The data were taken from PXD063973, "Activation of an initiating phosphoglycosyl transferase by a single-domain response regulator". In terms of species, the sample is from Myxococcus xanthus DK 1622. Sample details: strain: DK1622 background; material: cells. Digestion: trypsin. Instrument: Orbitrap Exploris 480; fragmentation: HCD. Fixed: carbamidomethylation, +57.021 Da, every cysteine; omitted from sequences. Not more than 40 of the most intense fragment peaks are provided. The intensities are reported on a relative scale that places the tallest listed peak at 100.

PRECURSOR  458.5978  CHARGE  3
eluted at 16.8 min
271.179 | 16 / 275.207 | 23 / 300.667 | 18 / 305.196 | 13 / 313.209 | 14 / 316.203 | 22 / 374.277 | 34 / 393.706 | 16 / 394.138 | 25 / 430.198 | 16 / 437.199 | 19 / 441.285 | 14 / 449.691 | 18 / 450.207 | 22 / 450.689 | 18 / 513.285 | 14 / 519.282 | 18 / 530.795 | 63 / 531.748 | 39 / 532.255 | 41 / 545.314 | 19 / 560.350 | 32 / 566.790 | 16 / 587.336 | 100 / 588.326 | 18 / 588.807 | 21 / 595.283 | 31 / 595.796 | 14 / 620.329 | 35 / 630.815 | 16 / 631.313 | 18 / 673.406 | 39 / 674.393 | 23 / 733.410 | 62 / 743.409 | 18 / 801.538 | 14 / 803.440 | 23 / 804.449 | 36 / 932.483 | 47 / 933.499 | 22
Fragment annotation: 275.207 [y2 +KK]; 374.277 [y3 +V]; 560.350 [y4 +W]; 316.203 [y5^2 +A]; 803.440 [y7 +GD]; 932.483 [y8 +E]; 530.795 [y9^2 +K]; 587.336 [y10^2 +I]; 393.706 [y7-17^2]
Top hit: SLIKEGDAWVKK
Confidence: 0.99
Lower-ranked matches: none in contention
Modified residues: none
Chemical formula: C63H104N16O18
Share of listed intensity explained: 34%
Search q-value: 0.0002
Protein match: Acetyl-coenzyme A synthetase (acsA, Q1D030)
Precursor neutral mass: 1372.772 Da
Residues whose order the peaks leave open: S1-L2, G6-D7